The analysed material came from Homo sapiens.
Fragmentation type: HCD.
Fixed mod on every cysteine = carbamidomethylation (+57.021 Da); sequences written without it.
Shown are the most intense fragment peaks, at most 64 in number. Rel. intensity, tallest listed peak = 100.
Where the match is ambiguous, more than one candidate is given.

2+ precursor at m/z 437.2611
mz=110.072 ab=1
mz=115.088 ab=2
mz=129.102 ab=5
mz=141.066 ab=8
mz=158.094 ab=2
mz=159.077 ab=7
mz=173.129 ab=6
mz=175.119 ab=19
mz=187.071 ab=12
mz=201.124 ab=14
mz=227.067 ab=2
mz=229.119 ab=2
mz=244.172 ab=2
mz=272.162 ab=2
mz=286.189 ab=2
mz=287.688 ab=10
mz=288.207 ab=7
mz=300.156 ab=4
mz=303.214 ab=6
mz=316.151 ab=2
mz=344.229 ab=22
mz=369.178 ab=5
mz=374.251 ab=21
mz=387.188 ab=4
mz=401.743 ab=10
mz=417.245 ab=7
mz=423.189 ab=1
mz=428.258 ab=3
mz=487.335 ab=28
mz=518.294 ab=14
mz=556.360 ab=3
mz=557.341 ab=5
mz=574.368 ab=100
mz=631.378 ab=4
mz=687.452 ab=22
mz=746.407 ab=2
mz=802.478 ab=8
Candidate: ADLSLAKR
How sure: 0.50
Competing matches: ADISLAKR (0.50)
Observed mass: 872.508 Da
Peaks accounted for (first sequence): 158.09 [y(1)-NH3] | 159.08 [a(2)] | 173.13 [LS-CO internal] | 175.12 [y(1)] | 187.07 [b(2)] | 201.12 [LS internal] | 229.12 [DL internal] | 244.17 [y(4) 2+] | 272.16 [a(3)] | 286.19 [y(2)-NH3] | 287.69 [y(5) 2+] | 300.16 [b(3)] | 303.21 [y(2)] | 316.15 [DLS internal] | 344.23 [y(6) 2+] | 369.18 [b(4)-H2O] | 374.25 [y(3)] | 387.19 [b(4)] | 401.74 [y(7) 2+] | 428.26 [precursor-H2O 2+] | 487.34 [y(4)] | 556.36 [y(5)-H2O] | 557.34 [y(5)-NH3] | 574.37 [y(5)] | 687.45 [y(6)] | 802.48 [y(7)]